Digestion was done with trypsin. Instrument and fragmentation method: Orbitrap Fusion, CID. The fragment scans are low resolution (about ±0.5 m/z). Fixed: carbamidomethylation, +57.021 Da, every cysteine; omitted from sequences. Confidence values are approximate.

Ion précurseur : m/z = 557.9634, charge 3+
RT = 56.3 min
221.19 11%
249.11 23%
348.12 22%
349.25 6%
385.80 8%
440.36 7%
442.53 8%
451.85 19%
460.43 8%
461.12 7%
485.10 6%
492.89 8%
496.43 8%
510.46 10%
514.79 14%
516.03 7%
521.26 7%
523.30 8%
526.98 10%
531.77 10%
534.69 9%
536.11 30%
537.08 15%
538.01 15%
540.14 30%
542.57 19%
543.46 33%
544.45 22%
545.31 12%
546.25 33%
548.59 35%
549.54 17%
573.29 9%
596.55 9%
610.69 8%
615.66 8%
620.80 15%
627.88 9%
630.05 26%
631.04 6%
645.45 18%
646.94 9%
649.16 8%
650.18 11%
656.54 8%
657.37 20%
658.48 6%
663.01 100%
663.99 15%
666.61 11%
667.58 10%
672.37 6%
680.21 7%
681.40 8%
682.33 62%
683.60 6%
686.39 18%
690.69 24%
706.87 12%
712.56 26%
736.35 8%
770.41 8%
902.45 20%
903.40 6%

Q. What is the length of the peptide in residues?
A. The peptide is 15 residues long.

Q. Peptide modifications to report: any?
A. Yes. Reportable: cyclisation to pyroglutamate on the N-terminus.

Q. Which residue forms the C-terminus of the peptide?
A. It is lysine (K).

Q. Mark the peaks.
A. y4 440.36 | y6 +DM 686.39 | y8 +SE 902.45 | y8++ 451.85 | y12++ 663.01 | y13++ +V 712.56 | b2 +(-17.03)-QH 249.11 | b3 +V 348.12 | b6 +PVL 657.37 | b7 +I 770.41 | b7++ 385.80 | b12++ 666.61 | b6 iso1 658.48 | y8 iso1 903.40

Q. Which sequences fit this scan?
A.
1. (-17.03)-QHVPVLISEDMVGHK [0.99]